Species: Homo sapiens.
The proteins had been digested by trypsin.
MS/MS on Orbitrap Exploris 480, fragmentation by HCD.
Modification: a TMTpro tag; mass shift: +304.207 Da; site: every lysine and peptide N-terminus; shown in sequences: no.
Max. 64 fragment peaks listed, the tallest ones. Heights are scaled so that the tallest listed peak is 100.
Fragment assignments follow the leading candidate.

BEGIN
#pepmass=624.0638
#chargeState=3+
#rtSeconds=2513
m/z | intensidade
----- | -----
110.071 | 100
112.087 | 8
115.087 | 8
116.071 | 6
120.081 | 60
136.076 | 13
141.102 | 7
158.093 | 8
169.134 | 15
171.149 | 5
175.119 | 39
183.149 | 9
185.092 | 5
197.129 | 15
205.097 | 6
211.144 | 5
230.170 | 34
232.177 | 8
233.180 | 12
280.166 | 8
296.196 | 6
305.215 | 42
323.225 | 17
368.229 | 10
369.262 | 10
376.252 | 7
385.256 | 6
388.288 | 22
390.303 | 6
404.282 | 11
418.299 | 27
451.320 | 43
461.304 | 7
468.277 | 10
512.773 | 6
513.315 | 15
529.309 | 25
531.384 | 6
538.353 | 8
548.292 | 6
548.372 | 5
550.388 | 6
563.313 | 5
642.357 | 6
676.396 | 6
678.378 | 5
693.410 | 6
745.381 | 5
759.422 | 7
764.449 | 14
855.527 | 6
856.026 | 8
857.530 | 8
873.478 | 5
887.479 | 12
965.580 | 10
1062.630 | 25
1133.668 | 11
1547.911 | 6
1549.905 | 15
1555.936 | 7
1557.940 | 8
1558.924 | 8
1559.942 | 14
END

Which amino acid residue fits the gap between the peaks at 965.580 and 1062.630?
The gap amounts to 97.050; the matching residue is proline (P) at residue mass 97.053.

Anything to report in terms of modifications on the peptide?
No.

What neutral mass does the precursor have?
1869.170 Da, where the mass equals 3 times (m/z − 1.00728).

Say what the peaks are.
175.119 -> y1; 385.256 -> y3; 513.315 -> y5; 642.357 -> y6; 965.580 -> y9; 1062.630 -> y10; 1133.668 -> y11; 369.262 -> b1²⁺; 158.093 -> y1-NH3; 368.229 -> y3-NH3; 112.087 -> imm R-NH3; 305.215 -> intact tag

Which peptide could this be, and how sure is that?
KAPPLLEGAPLR
Match probability: 99%

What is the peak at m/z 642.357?
The signal at m/z 642.357 is annotated y6: the last 6 residues (EGAPLR), charge 1+.

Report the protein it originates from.
Transcription initiation factor TFIID subunit 6 (TAF6, P49848), residues 196 to 207.